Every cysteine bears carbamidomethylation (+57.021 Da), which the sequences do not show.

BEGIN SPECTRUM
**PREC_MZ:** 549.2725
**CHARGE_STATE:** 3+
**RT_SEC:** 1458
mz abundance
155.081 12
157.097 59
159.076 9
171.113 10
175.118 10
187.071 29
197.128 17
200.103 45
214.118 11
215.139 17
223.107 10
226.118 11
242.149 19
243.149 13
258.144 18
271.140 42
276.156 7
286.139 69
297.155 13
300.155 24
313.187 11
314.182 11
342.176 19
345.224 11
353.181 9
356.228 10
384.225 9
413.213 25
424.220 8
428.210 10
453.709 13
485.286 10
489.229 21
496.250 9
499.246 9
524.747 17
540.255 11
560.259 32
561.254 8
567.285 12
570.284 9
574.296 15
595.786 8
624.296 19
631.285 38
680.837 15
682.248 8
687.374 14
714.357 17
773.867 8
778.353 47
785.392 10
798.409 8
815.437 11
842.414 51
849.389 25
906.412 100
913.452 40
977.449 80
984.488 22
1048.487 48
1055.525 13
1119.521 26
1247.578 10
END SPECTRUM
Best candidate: VGELGAAAAGAFAM[Oxidation]HEK (0.99)
Mods: oxidation on M14
Chemical formula: C71H112N20O23S
Error: +1.6 ppm
Explained intensity: 76%
Bonds covered: 14 of 16
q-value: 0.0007
Precursor neutral mass: 1644.796 Da
Residues whose order the peaks leave open: A13-M14, E16-K17
Peak identities: 157.097 -> b2, 159.076 -> internal GE-CO, 171.113 -> internal LG, 187.071 -> internal GE, 200.103 -> internal GAA, 214.118 -> internal AAA, 242.149 -> internal LGA, 258.144 -> a3, 271.140 -> internal GAAA, 276.156 -> y2, 286.139 -> b3, 300.155 -> internal GEL, 313.187 -> internal LGAA, 413.213 -> y3, 453.709 -> y8++, 489.229 -> y9++, 496.250 -> y4-CH4SO, 524.747 -> y10++, 567.285 -> y5-CH4SO, 595.786 -> y12++, 624.296 -> y13++, 631.285 -> y5, 680.837 -> y14++, 714.357 -> y6-CH4SO, 773.867 -> y16++, 778.353 -> y6, 785.392 -> y7-CH4SO, 842.414 -> y8-CH4SO, 849.389 -> y7, 906.412 -> y8, 913.452 -> y9-CH4SO, 977.449 -> y9, 984.488 -> y10-CH4SO, 1048.487 -> y10, 1055.525 -> y11-CH4SO, 1119.521 -> y11, 1247.578 -> y13

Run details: Species: Nicotiana benthamiana. The sample: material: leaf; treatment: AZD-8055 (TOR inhibitor); dose: 10 µM. The protease here was trypsin. The measurements used Q Exactive as the mass spectrometer and HCD for fragmentation.